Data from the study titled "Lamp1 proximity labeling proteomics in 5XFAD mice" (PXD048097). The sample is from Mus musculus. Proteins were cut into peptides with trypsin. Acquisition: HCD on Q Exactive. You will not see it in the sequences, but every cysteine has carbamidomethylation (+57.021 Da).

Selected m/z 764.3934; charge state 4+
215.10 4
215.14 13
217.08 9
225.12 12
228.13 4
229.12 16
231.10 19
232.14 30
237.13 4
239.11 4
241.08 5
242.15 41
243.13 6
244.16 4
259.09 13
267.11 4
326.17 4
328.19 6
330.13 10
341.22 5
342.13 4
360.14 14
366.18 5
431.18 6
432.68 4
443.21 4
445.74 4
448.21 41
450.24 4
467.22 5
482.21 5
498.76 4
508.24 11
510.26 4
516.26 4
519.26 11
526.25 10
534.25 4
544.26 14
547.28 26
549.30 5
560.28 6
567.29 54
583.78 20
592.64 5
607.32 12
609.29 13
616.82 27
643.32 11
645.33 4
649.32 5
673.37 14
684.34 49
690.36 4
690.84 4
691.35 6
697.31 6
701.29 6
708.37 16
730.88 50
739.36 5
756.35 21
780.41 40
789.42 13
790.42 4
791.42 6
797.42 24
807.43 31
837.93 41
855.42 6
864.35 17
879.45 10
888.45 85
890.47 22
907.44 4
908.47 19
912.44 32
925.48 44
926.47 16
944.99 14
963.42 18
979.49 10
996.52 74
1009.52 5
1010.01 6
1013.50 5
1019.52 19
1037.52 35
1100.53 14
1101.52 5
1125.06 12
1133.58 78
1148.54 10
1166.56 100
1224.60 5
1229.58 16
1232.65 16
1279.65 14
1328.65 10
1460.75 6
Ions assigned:
215.10: int(DV)
215.14: int(IT)
217.08: int(TD)
225.12: b(2)-NH3
228.13: int(QV)
229.12: int(VE)
231.10: int(TE)
232.14: y(2)
237.13: int(VH)
239.11: int(HT)
241.08: int(EE-H2O)
242.15: b(2)
243.13: int(EI)
259.09: int(EE)
267.11: int(EH)
328.19: int(VDL)
330.13: int(DVD)
341.22: b(3)
360.14: int(TEE)
366.18: int(VEH)
431.18: int(TDVD)
443.21: int(DVDL)
445.74: b(8)-H2O(2+)
448.21: y(4)
450.24: int(HAQI)
467.22: int(VEHT)
498.76: y(9)(2+)
510.26: b(9)-H2O(2+)
519.26: b(9)(2+)
547.28: y(5)
567.29: y(10)(2+)
583.78: b(10)(2+)
592.64: y(16)(3+)
607.32: b(5)
616.82: y(11)(2+)
673.37: y(12)(2+)
684.34: y(6)
690.36: b(6)-H2O
690.84: b(12)(2+)
691.35: b(6)-NH3
708.37: b(6)
730.88: y(13)(2+)
739.36: b(13)-H2O(2+)
780.41: y(14)(2+)
789.42: b(7)-H2O
790.42: b(7)-NH3
797.42: y(7)
807.43: b(7)
837.93: y(15)(2+)
879.45: y(16)-H2O(2+)
888.45: y(16)(2+)
890.47: b(8)-H2O
908.47: b(8)
925.48: y(8)
944.99: y(17)(2+)
979.49: y(9)-NH3
996.52: y(9)
1009.52: y(18)(2+)
1019.52: b(9)-H2O
1037.52: b(9)
1133.58: y(10)
1148.54: b(10)-H2O
1166.56: b(10)
1224.60: y(22)(2+)
1232.65: y(11)
1279.65: b(11)
1460.75: y(13)
Proposed sequence: LQVEHTVTEEITDVDLVHAQIHVSEGR
Chance of being right: 99%
Not ruled out: none close
Modifications: none | Theoretical neutral mass: 3053.5418 Da | Precursor mass error: +0.9 ppm | Explained intensity: 81% | Cleavages seen: 22 of 26 | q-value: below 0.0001 | Residues the ladder does not order: L1-Q2, E4-H5, S24-E25, G26-R27